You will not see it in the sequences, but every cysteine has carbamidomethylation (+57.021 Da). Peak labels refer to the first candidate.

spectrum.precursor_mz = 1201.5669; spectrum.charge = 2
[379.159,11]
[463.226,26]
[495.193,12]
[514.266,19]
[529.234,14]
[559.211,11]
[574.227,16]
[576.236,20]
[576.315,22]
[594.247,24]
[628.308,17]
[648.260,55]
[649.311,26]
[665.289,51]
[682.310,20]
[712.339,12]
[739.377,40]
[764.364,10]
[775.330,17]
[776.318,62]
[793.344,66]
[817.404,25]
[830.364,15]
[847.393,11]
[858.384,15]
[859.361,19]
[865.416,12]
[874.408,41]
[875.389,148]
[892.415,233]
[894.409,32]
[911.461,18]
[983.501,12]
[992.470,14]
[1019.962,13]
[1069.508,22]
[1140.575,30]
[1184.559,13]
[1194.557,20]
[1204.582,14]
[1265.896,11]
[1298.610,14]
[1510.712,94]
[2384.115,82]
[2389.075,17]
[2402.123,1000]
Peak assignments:
379.159  b3
463.226  y4
576.236  b5-H2O
576.315  y5
594.247  b5
648.260  b6-NH3
665.289  b6
739.377  y6
775.330  b7-H2O
776.318  b7-NH3
793.344  b7
874.408  b8-H2O
875.389  b8-NH3
892.415  b8
911.461  y8
1069.508  y21++
1140.575  y11
1510.712  y15
2402.123  precursor
Match: TYNTNAQVPDSAGTATAYLCGVK
Confidence: almost certain, 99%
Calculated mass: 2401.1220 Da; Intensity explained: 80%; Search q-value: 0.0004

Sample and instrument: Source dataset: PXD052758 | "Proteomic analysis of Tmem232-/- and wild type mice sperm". The specimen is from Mus musculus. Sample details: material: sperm from caudal epididymis; time: 8 weeks old; multiplexed genotypes: Tmem232 knockout and wild type. Proteolytic enzyme: trypsin. Mass spectrometer: timsTOF Pro. Fragments with a clear isotope pattern were recalculated as singly charged ions.